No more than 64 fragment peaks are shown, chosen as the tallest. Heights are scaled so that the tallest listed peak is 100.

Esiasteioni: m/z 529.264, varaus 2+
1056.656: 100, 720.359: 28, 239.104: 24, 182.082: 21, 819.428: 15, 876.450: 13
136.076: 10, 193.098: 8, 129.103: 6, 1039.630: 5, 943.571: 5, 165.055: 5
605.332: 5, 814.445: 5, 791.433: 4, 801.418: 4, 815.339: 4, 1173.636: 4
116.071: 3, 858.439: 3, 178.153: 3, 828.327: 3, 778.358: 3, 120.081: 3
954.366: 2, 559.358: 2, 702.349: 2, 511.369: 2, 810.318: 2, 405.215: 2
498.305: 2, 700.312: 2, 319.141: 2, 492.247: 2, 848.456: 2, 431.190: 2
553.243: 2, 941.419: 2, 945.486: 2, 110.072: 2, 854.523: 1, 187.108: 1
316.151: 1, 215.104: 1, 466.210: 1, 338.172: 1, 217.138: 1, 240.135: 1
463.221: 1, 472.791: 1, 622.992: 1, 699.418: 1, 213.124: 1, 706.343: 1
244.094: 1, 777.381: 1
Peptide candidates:
1. KEFSIDVGY - 99%
Modified residues: none
Formula: C49H72N10O16
Cleavages seen: 6 of 8
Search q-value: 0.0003
Protein: Actin-related protein 3 (ACTR3, P61158)
Position in protein: 265-273
Organism: Homo sapiens
Peaks accounted for:
* 182.082 = y1+
* 239.104 = y2+
* 338.172 = y3+
* 405.215 = b3+
* 492.247 = b4+
* 605.332 = b5+
* 720.359 = b6+
* 819.428 = b7+
* 876.450 = b8+
* 240.135 = b2-H2O+
* 702.349 = b6-H2O+
* 801.418 = b7-H2O+
* 858.439 = b8-H2O+
* 791.433 = a7+
* 848.456 = a8+
* 187.108 = int. DV-CO
* 215.104 = int. DV
* 316.151 = int. SID
* 463.221 = int. FSID
* 120.081 = immonium F
* 136.076 = immonium Y

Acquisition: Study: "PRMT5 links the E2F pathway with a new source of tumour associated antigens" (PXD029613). The sample was taken from Homo sapiens. Experimental condition: strain: HCT116; material: colon cancer cells. Was there a digestion step? No, the peptides were measured without protease treatment. For these measurements the instrument was Orbitrap Fusion Lumos.